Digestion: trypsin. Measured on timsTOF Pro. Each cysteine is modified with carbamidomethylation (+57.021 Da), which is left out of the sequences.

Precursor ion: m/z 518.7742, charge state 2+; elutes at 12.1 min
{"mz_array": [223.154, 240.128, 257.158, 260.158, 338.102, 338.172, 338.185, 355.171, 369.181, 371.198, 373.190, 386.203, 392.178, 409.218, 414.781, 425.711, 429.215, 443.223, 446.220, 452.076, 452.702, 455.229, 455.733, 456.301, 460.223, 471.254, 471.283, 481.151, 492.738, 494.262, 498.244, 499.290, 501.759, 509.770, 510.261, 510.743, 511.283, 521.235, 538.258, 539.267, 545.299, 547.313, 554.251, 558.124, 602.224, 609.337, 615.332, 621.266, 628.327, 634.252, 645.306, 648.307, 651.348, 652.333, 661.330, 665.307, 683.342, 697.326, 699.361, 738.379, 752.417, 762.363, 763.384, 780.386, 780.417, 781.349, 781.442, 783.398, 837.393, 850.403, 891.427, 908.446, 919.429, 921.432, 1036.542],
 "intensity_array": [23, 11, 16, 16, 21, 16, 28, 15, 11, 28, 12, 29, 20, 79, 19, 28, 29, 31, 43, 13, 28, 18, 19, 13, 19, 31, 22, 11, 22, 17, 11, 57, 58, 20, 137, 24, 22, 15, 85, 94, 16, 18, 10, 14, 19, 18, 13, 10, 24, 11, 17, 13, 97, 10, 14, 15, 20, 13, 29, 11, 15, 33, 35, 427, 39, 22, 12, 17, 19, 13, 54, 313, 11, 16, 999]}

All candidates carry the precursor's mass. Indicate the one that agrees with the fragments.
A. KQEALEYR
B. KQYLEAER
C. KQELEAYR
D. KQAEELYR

C
In terms of matched b and y ions, the counts are 7 for A, 3 for B, 11 for C and 5 for D.

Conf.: 99%
Fragment assignments:
257.158 → b2
338.185 → y2
369.181 → b3-17
386.203 → b3
409.218 → y3
446.220 → y7-17(2+)
499.290 → b4
509.770 → precursor-18(2+)
510.261 → precursor-17(2+)
521.235 → y4-17
538.258 → y4
628.327 → b5
651.348 → y5
699.361 → b6
780.386 → y6
891.427 → y7-17
908.446 → y7
1036.542 → precursor